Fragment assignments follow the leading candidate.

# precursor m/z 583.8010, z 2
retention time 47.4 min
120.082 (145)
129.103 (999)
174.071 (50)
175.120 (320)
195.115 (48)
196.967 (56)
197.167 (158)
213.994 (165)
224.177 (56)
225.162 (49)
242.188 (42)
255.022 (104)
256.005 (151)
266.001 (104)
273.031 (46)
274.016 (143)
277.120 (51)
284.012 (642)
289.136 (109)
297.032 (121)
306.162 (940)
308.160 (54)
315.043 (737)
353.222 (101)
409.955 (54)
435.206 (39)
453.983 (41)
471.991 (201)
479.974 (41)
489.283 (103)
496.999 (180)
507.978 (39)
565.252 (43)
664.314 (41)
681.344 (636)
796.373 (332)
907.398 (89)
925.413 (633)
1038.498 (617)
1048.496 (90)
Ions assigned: 175.120 = y_1, 306.162 = y_2, 435.206 = y_3, 681.344 = y_5, 796.373 = y_6, 925.413 = y_7, 1038.498 = y_8, 242.188 = b_2, 289.136 = y_2-NH3, 565.252 = y_4-NH3, 664.314 = y_5-NH3, 907.398 = y_7-H2O, 224.177 = b_2-H2O, 225.162 = b_2-NH3, 353.222 = b_3-H2O, 277.120 = int. FE, 120.082 = imm. F
Assignment: KLQ[Deamidated]DVFEMR
Probability correct: 99%
Monoisotopic mass: 1165.5801 Da | Error: +6.3 ppm | Matched intensity: 50% | Backbone bonds with an ion: 7 of 8 | Residues the ladder does not order: V5-F6

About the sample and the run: Organism(s): Homo sapiens. Protease used: trypsin. Fragmentation used: HCD.